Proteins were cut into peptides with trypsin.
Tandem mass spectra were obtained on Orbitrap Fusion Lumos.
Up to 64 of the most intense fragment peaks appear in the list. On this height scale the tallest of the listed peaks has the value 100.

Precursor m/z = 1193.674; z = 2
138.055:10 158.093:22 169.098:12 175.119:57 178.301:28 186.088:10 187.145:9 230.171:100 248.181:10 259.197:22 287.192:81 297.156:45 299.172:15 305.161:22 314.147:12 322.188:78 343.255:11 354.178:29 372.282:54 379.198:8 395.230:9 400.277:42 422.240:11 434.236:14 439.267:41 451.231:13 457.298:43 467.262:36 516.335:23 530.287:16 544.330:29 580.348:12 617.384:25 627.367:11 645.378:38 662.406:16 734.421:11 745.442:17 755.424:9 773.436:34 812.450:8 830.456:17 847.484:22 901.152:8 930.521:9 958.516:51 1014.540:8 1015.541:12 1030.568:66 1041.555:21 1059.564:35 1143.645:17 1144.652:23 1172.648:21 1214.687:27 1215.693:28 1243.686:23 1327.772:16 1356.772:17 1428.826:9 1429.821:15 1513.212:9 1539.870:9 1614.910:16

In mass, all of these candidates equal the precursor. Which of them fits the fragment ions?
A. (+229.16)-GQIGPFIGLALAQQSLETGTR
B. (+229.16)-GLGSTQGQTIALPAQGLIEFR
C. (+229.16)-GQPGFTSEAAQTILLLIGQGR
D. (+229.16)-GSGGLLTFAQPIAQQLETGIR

B. Looking at matched b and y ions, we get 3 for A, 21 for B, 2 for C and 3 for D.

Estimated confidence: 99%
Assigned peaks: 175.119 y1, 322.188 y2, 451.231 y3, 734.421 y6, 1030.568 y9, 1143.645 y10, 1214.687 y11, 1327.772 y12, 1428.826 y13, 287.192 b1, 400.277 b2, 457.298 b3, 544.330 b4, 645.378 b5, 773.436 b6, 830.456 b7, 958.516 b8, 1059.564 b9, 1172.648 b10, 1243.686 b11, 1356.772 b12, 158.093 y1-NH3, 305.161 y2-NH3, 627.367 b5-H2O, 755.424 b6-H2O, 812.450 b7-H2O, 1041.555 b9-H2O, 259.197 a1, 372.282 a2, 516.335 a4, 617.384 a5, 745.442 a6, 930.521 a8, 1144.652 a10, 1215.693 a11, 169.098 int. PA, 186.088 int. QG, 297.156 int. PAQ, 299.172 int. QGL, 314.147 int. QGQ, 354.178 int. PAQG, 467.262 int. PAQGL, 580.348 int. PAQGLI, 230.171 tag ion, 1429.821 y13 isotope